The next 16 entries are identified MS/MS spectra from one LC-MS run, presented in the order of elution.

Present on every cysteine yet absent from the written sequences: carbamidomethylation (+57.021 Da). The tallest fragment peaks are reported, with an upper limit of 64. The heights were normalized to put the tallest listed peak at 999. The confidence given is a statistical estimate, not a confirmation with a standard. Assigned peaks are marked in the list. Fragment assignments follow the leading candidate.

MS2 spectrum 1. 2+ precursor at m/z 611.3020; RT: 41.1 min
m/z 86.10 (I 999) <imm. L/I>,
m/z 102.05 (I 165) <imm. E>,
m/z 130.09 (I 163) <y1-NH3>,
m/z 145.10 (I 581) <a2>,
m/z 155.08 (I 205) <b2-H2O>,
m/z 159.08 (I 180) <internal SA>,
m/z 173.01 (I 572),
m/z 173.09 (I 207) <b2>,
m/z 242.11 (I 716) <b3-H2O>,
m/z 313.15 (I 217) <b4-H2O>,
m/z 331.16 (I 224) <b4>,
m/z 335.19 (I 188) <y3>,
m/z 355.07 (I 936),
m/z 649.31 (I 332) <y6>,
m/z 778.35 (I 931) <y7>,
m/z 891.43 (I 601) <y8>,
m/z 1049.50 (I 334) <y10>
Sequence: ATSAIENAETSK
Confidence: high
Mass error: +0.8 ppm; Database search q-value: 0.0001

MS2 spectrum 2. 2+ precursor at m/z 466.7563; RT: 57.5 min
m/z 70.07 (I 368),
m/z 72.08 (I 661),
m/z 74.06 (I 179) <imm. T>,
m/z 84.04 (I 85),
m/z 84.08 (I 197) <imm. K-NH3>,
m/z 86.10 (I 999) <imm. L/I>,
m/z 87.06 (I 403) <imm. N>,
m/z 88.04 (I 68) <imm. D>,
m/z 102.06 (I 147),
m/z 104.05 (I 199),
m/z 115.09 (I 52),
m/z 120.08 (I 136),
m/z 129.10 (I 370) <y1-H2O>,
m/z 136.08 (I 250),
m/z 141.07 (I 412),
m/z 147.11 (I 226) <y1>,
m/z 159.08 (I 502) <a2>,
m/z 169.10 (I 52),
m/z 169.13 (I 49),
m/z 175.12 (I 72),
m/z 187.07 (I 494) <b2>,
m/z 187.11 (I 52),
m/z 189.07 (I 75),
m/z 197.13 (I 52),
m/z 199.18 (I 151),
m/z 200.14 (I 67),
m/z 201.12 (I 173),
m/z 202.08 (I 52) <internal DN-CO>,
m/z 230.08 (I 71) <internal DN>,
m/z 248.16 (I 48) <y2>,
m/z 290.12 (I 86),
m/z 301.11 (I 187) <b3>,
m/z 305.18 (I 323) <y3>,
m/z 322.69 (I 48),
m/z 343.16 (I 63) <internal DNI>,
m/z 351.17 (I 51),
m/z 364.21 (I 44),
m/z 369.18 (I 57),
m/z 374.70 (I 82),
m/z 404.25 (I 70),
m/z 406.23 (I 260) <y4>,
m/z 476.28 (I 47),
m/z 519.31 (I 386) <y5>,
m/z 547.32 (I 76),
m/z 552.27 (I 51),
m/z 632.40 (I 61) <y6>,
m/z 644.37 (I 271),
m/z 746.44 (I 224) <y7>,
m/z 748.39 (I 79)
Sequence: ADNILTGTK
Confidence: very high
Mass error: +0.6 ppm; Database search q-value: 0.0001

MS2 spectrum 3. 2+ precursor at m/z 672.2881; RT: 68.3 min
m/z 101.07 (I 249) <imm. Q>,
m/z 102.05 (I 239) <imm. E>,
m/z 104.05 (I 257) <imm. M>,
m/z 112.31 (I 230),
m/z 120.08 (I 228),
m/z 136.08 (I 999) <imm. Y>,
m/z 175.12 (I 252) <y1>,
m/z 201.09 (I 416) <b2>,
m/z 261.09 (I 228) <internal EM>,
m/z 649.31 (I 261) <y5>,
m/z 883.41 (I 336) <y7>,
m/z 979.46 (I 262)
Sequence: AEMEAYSQQMR
Confidence: high
Mass error: -2.2 ppm; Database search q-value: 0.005

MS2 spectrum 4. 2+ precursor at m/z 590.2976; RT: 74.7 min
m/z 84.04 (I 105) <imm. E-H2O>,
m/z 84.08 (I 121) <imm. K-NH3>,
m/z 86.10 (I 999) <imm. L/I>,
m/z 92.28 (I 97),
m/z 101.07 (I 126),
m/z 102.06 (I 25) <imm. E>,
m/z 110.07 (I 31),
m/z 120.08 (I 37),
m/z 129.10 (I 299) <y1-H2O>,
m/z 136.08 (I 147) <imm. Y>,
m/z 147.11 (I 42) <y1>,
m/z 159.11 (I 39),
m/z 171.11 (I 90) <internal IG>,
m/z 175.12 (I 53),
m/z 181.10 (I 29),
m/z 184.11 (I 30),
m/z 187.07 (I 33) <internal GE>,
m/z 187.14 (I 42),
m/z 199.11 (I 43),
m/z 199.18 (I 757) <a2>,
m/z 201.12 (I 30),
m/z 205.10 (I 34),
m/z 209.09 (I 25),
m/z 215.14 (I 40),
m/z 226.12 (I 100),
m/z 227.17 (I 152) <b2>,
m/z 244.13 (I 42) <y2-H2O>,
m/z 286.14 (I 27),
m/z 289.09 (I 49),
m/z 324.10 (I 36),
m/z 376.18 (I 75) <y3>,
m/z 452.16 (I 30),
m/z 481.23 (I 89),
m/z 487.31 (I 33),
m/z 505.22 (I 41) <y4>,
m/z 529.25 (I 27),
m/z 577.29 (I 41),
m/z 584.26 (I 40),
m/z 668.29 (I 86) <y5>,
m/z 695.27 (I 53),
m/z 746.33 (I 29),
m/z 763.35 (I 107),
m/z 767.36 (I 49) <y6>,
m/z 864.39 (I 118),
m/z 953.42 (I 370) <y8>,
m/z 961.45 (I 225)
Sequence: LIGEVYENDK
Confidence: very high
Mass error: -1.1 ppm; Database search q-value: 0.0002
Looks chimeric with: DKYCQLPTGECNKR [z=3] - 175.12 (y1), 577.29 (y4), 763.35 (y6), 864.39 (y7), 961.45 (y8)

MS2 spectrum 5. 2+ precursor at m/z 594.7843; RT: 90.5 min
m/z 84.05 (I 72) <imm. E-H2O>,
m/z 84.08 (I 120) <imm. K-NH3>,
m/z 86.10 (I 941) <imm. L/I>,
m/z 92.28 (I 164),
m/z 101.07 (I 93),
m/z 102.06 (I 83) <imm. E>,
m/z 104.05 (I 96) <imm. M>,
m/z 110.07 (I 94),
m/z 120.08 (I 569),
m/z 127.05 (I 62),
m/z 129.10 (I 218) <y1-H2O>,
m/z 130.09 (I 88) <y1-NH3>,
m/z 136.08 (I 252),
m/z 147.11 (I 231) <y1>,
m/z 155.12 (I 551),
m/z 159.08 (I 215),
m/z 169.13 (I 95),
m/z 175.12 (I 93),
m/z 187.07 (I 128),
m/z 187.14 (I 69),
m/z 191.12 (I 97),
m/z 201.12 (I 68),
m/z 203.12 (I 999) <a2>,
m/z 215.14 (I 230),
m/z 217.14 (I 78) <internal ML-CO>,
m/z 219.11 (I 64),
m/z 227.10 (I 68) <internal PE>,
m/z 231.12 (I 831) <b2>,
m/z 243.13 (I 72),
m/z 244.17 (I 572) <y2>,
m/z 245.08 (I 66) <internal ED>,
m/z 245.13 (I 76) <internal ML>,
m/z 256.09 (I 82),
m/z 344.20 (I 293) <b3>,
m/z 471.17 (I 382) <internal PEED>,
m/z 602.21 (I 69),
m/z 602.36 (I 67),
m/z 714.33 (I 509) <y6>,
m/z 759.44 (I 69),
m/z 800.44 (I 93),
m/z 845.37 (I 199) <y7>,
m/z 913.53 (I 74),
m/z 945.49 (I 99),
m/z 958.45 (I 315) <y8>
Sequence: VMLMPEEDPK
Confidence: very high
Mass error: -2.2 ppm; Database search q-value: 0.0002

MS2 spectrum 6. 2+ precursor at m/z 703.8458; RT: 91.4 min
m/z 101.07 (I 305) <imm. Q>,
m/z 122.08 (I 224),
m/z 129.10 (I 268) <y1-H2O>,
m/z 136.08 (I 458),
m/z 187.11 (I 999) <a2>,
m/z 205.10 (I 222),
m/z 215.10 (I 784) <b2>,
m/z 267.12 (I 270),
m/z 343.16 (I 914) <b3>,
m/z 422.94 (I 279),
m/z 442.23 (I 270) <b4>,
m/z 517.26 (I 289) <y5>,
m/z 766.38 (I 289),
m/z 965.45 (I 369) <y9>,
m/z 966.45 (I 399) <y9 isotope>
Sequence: DVQVEATFPDGTK
Confidence: high
Mass error: +3.2 ppm; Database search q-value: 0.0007

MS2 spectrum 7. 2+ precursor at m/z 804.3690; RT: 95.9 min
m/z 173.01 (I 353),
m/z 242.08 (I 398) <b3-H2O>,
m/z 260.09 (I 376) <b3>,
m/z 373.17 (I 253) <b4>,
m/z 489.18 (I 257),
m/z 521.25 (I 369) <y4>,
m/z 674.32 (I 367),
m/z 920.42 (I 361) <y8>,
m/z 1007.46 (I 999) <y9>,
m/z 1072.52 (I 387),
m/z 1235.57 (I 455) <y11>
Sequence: DSGIDLSGDNLAM[+15.9949]QR
Confidence: high
Mass error: -1.4 ppm; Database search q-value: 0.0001

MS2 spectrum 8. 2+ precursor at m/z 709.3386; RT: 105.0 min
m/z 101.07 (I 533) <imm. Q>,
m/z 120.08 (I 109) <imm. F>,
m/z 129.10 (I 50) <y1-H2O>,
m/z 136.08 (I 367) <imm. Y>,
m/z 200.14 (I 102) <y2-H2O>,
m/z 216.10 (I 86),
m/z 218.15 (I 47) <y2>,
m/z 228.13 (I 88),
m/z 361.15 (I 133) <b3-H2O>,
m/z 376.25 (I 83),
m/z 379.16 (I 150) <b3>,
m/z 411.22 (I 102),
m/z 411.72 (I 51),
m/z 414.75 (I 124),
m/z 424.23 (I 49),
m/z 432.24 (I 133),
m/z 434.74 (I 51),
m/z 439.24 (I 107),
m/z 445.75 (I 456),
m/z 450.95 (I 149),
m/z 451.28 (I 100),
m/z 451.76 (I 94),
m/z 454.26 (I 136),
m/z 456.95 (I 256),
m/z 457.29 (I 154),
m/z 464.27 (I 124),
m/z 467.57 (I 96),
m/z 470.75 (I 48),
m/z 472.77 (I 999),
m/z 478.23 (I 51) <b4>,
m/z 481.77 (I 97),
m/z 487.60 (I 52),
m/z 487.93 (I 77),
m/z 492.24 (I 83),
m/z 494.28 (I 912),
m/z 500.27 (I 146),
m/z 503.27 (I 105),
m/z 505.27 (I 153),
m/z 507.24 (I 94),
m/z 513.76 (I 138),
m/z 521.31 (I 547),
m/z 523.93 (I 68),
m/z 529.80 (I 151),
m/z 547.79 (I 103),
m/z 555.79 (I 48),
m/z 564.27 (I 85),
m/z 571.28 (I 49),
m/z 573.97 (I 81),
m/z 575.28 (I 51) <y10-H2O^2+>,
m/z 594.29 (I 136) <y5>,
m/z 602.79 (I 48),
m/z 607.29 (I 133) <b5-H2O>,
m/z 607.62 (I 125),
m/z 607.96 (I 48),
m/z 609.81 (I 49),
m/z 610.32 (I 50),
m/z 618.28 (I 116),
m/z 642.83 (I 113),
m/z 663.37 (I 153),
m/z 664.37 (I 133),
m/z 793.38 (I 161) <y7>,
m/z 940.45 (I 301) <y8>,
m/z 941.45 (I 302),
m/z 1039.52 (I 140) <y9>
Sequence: YSQVFAQNFDAK
Confidence: high
Mass error: -3.3 ppm; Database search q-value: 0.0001

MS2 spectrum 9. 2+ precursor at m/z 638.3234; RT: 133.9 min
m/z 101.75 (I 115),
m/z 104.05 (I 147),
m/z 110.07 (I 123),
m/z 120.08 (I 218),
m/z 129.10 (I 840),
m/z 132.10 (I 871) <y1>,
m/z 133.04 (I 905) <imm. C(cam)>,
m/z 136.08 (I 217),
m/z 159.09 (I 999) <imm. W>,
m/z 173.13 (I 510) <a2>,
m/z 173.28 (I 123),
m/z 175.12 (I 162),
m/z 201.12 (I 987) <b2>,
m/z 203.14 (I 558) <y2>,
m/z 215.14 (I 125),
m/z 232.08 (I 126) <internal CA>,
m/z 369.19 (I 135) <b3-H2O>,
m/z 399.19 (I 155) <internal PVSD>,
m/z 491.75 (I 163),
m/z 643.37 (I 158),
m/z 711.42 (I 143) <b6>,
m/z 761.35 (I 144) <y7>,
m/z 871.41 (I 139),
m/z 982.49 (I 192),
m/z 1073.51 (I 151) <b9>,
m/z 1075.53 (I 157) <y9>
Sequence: LSWKPVSDCAL
Confidence: very high
Mass error: -0.5 ppm; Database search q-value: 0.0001

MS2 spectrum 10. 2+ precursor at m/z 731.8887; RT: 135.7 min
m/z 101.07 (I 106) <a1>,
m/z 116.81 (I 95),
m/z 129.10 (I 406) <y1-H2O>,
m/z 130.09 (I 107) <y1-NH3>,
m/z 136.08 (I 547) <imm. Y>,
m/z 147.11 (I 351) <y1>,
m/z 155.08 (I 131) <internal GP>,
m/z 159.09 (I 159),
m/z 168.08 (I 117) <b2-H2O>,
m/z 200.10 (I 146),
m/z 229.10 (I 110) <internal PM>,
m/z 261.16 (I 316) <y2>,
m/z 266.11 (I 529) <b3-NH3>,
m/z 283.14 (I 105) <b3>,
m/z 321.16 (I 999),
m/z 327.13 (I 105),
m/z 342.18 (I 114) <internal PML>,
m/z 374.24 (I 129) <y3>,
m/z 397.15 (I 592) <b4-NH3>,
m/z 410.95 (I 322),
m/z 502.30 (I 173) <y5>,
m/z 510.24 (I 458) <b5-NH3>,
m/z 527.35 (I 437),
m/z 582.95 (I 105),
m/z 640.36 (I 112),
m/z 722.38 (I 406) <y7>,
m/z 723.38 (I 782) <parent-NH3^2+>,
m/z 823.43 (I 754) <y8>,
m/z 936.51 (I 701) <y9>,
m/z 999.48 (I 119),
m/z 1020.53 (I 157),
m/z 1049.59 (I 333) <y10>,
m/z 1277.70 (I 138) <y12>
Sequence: QGPMLLTGYGALNK
Confidence: very high
Mass error: -1.5 ppm; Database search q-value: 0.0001

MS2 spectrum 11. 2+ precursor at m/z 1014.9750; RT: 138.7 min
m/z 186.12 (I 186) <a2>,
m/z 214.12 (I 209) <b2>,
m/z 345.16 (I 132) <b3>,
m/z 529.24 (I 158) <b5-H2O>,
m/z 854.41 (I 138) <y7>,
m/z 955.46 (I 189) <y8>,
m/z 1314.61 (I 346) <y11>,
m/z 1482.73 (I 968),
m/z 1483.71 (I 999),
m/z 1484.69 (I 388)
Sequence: NVMTTPAPFDTPAYNYAR
Confidence: high
Mass error: -2.8 ppm; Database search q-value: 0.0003

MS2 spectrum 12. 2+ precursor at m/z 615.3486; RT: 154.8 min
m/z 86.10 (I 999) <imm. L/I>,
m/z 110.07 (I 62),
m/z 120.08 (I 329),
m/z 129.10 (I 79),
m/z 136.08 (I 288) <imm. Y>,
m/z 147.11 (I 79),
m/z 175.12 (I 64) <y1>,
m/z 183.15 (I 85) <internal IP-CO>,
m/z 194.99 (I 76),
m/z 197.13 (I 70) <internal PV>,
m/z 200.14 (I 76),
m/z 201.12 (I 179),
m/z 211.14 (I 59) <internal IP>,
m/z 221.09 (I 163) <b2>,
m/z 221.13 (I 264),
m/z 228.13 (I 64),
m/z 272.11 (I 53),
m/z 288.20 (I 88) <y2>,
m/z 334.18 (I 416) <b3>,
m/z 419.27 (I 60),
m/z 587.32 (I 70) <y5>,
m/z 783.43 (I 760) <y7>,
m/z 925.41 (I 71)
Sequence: YGLIPVPSDLR
Confidence: very high
Mass error: +0.9 ppm; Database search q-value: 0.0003

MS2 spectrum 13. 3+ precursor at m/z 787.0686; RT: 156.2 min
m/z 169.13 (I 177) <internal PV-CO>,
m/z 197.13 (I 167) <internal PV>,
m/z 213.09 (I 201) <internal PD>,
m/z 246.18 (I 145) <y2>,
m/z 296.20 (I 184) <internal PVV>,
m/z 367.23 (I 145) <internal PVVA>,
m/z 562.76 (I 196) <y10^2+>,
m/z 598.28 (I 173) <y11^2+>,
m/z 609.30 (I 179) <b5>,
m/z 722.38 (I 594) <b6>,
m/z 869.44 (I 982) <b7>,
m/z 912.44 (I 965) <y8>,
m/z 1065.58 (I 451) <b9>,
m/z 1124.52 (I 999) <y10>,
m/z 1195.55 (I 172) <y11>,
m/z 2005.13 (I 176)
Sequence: THQELIFPVVAPDPENNPDVK
Confidence: high
Mass error: -0.7 ppm; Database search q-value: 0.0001

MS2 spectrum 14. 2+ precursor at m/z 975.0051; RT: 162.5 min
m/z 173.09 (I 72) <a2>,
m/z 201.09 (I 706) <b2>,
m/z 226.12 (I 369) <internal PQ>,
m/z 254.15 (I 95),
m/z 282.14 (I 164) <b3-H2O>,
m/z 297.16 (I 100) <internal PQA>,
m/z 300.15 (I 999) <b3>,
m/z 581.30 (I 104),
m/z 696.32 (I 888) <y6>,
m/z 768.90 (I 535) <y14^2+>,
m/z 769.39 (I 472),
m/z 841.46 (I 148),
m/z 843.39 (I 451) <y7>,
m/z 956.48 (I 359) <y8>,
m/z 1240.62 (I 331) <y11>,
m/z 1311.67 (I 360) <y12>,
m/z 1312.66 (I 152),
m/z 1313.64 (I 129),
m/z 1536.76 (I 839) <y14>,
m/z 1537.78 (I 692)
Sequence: EAVLPQAGQVLFPDSSYK
Confidence: high
Mass error: +0.7 ppm; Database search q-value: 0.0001

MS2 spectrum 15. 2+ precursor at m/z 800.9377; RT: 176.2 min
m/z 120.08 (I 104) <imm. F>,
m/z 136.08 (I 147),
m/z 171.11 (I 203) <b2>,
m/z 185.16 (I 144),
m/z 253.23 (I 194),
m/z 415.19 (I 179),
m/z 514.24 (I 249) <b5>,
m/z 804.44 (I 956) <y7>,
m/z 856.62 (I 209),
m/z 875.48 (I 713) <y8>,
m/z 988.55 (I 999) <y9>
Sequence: AVVDEVLAPAFLSNR
Confidence: high
Mass error: -0.8 ppm; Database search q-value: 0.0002

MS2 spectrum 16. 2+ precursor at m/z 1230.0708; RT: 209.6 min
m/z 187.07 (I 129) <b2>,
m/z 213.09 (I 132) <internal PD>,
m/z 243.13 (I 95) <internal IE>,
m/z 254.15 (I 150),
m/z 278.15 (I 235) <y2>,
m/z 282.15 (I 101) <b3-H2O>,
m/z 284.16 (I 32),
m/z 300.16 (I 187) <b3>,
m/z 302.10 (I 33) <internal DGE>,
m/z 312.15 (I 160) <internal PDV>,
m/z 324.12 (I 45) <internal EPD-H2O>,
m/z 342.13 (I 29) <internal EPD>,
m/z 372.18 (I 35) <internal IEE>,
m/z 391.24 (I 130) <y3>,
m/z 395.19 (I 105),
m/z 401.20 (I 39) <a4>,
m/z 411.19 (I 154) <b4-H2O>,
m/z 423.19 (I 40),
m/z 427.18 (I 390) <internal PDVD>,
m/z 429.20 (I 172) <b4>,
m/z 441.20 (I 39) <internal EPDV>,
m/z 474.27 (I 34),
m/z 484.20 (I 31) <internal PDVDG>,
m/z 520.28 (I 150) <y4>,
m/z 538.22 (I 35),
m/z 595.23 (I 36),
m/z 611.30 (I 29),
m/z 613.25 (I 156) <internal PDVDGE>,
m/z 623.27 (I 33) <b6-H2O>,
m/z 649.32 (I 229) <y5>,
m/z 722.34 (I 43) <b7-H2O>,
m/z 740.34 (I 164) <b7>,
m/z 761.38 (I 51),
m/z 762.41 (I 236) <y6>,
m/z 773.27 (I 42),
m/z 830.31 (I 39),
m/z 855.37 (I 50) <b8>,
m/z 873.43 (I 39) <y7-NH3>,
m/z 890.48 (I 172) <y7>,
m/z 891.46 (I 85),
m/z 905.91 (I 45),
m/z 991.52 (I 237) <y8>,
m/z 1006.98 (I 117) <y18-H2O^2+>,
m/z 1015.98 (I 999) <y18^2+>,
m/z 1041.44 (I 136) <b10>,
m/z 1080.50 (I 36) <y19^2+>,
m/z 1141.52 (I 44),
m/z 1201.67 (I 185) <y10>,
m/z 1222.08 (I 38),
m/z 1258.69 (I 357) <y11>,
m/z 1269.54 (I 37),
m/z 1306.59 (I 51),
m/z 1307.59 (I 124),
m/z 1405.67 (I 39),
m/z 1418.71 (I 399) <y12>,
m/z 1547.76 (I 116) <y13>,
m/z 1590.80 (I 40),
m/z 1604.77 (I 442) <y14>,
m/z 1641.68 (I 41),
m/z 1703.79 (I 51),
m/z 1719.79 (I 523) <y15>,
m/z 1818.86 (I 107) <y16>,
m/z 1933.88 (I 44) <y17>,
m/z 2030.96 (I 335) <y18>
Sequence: EGIEPDVDGECGPLTQIEELMK
Confidence: very high
Mass error: +1.1 ppm; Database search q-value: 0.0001

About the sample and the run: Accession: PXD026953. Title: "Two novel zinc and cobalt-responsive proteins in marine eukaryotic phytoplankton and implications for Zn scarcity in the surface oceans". The study asks how marine diatoms respond at the proteome level to scarce zinc and cobalt, and identifies two Zn/Co responsive proteins (ZCRP-A and ZCRP-B). In this dataset, Thalassiosira pseudonana cultures grown with added zinc (no cobalt) or with a range of added cobalt (no zinc) were analysed by label-free global proteomics. Log-phase biomass pooled from duplicate cultures; SDS/HEPES lysis, DTT/iodoacetamide, magnetic bead (SP3-like) cleanup, overnight trypsin digestion; reverse-phase LC-MS/MS on a Q Exactive, technical triplicate injections, spectral counting. Sample details: organism: Thalassiosira pseudonana; strain: CCMP1335; material: whole cells; treatment: zinc added (no cobalt); time: log phase; medium: EDTA-buffered trace metal seawater medium. Proteins were digested with trypsin. What were the spectra measured on? Q Exactive.